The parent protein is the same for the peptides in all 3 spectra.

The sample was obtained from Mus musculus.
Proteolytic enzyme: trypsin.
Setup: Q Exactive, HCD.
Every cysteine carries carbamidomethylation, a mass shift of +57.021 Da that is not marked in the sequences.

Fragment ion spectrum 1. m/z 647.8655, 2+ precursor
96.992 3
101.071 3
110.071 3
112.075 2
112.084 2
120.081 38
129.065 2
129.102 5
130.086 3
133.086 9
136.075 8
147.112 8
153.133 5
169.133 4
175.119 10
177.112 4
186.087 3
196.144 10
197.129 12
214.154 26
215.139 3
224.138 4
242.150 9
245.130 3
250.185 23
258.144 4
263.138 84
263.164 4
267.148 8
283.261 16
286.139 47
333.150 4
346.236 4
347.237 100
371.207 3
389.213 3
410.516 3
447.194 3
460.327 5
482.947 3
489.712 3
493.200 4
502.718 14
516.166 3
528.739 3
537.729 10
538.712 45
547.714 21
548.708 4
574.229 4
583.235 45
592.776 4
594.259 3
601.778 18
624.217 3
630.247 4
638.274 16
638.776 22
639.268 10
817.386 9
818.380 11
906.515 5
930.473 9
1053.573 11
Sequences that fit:
1) QIFGQNFIPPK(+6.02)	secure, 99%
Fragment assignments: y1 at 153.133; y2 at 250.185; y3 at 347.237; y4 at 460.327; y8 at 906.515; y9 at 1053.573; b2 at 242.150; b3 at 389.213; b2-H2O at 224.138; b3-H2O at 371.207; b7-H2O at 817.386; b7-NH3 at 818.380; b8-H2O at 930.473; a1 at 101.071; a2 at 214.154; Imm-F at 120.081

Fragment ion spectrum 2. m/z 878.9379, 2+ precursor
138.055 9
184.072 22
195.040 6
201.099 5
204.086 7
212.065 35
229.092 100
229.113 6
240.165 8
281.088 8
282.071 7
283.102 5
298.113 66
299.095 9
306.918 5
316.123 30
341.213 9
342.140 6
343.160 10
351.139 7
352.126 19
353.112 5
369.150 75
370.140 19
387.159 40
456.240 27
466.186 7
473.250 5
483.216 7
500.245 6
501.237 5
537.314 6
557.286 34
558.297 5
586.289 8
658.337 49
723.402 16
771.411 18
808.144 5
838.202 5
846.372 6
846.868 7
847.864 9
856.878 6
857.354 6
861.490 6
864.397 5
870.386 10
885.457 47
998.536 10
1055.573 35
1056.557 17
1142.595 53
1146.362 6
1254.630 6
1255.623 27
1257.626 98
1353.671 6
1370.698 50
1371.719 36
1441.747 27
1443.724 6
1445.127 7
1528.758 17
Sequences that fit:
1) NNSAIDSGINLTTDTSK(+6.02)	secure, 99%
Fragment assignments: y2 at 240.165; y3 at 341.213; y4 at 456.240; y5 at 557.286; y6 at 658.337; y7 at 771.411; y8 at 885.457; y9 at 998.536; y10 at 1055.573; y11 at 1142.595; y12 at 1257.626; y13 at 1370.698; y14 at 1441.747; y15 at 1528.758; b2 at 229.092; b3 at 316.123; b4 at 387.159; b5 at 500.245; y13-NH3 at 1353.671; b2-NH3 at 212.065; b3-H2O at 298.113; b3-NH3 at 299.095; b4-H2O at 369.150; b4-NH3 at 370.140; b5-NH3 at 483.216; a2 at 201.099

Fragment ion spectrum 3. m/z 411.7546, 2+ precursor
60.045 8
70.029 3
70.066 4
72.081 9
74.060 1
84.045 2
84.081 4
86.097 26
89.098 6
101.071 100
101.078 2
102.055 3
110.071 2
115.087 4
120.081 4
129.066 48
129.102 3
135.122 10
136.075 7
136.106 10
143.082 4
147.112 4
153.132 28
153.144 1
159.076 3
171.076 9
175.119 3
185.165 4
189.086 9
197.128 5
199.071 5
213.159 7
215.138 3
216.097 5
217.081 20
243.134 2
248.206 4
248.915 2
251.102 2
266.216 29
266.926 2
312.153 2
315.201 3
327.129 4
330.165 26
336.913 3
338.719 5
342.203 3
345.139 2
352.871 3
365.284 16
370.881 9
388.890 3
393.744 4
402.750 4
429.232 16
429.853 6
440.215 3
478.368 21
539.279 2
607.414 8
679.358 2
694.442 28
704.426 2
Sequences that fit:
1) GASEIVLK(+6.02)	secure, 99%
Fragment assignments: y1 at 153.132; y2 at 266.216; y3 at 365.284; y4 at 478.368; y5 at 607.414; y6 at 694.442; b2 at 129.066; b3 at 216.097; b4 at 345.139; y1-H2O at 135.122; y1-NH3 at 136.106; y2-H2O at 248.206; y6-H2O²⁺ at 338.719; b4-H2O at 327.129; b5-H2O at 440.215; b6-H2O at 539.279; a2 at 101.071; p-H2O²⁺ at 402.750; AS internal at 159.076; IV-CO internal at 185.165; SE-CO internal at 189.086; SE-H2O internal at 199.071; IV internal at 213.159; EI-CO internal at 215.138; SE internal at 217.081; EI internal at 243.134; SEI-H2O internal at 312.153; SEI internal at 330.165; EIV internal at 342.203; SEIV internal at 429.232; Imm-S at 60.045; Imm-V at 72.081; Imm-E-H2O at 84.045; Imm-L/I at 86.097; Imm-E at 102.055

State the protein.
Plasma membrane calcium-transporting ATPase 2 (Atp2b2, Q9R0K7).

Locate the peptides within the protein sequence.
QIFGQNFIPPK (80-90), GASEIVLK (581-588), NNSAIDSGINLTTDTSK (1164-1180).

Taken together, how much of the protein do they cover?
36 of 1198 residues; coverage 3%.